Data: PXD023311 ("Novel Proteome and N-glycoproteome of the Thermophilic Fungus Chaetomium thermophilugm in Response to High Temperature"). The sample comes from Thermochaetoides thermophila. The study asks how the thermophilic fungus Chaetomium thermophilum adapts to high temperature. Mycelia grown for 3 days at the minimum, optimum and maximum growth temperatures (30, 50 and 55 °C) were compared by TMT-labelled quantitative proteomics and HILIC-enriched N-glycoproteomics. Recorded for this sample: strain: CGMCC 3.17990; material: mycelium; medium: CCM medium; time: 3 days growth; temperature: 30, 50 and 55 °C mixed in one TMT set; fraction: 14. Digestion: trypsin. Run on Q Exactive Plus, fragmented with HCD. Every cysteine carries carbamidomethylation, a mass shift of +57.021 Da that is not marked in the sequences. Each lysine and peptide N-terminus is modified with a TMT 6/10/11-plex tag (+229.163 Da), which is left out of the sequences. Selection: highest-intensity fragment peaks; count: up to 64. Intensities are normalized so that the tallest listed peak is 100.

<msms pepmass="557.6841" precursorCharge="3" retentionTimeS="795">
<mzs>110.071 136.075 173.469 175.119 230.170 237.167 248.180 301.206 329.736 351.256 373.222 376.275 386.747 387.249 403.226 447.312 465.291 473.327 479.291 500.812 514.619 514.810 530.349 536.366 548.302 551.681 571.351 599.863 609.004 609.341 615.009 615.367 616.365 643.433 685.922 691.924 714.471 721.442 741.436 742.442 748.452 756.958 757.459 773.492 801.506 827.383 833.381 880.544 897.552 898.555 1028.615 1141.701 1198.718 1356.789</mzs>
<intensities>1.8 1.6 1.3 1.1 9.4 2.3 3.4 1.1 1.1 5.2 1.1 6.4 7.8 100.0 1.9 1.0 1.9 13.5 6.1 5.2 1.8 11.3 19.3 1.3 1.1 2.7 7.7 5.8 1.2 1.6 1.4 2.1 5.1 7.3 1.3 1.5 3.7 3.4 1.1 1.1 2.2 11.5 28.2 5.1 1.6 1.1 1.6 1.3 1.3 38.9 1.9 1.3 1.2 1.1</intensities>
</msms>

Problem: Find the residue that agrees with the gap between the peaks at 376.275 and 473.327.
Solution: Between the peaks lies a gap of 97.052, matching proline (P), for which the residue mass is 97.053.

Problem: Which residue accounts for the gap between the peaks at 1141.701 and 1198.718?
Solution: The gap is 57.017, which matches glycine (G), residue mass 57.021.

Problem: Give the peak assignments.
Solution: 376.275 y1 +K; 473.327 y2 +P; 237.167 y2²⁺; 530.349 y3 +G; 643.433 y4 +L; 714.471 y5 +A; 801.506 y6 +S; 898.555 y7 +P; 685.922 y9²⁺ +KD; 301.206 b1 +A; 329.736 b2²⁺ +K; 773.492 b3 +D; 387.249 b3²⁺; 479.291 b5²⁺ +PS; 1028.615 b6 +A; 514.810 b6²⁺; 1141.701 b7 +L; 571.351 b7²⁺; 1198.718 b8 +G; 599.863 b8²⁺; 880.544 y7-H2O; 551.681 prec-H2O³⁺; 230.170 tag ion

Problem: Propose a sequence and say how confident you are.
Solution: AKDPSALGPK
Estimated confidence: near certain

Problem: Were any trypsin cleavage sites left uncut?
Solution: 1, located after K2.